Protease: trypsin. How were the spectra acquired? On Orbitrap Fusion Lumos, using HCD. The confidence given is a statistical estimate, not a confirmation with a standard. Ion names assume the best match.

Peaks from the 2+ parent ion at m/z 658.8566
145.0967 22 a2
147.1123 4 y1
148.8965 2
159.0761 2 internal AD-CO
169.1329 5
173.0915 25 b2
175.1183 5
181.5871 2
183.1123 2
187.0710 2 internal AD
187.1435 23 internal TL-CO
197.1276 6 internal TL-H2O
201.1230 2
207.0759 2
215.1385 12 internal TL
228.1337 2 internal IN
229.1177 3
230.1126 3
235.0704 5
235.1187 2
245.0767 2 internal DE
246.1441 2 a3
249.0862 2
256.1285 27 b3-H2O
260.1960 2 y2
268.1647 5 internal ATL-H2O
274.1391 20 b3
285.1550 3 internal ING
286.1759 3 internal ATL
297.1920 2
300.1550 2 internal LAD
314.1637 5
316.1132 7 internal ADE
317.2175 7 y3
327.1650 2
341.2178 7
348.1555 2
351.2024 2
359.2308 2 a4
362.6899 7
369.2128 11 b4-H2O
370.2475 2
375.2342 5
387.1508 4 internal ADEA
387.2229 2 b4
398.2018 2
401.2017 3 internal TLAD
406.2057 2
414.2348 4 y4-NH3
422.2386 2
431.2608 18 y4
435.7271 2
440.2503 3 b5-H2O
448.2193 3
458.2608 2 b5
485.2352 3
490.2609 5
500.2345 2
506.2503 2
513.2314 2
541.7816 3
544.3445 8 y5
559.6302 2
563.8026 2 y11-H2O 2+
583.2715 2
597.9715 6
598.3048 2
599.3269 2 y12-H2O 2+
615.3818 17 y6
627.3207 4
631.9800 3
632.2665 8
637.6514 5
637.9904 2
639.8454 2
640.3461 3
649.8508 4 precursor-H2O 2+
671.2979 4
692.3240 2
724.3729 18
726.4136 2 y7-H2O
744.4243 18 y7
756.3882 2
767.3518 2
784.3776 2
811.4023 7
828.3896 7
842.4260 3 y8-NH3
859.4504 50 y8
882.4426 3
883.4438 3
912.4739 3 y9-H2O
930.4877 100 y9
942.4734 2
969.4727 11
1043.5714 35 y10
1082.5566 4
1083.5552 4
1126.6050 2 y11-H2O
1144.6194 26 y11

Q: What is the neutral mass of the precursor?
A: 1315.699 Da, obtained as 2 × (m/z − 1.00728).

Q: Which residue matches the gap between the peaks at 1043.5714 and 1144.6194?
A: It works out to 101.0480, which fits threonine (T) (residue mass 101.0477).

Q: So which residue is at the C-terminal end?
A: K, lysine.

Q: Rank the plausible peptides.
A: TATLADEAINGLK
P(correct): 99%

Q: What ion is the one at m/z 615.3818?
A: The peak at m/z 615.3818 is the ion y6, which here means the last 6 residues (AINGLK), charge 1+.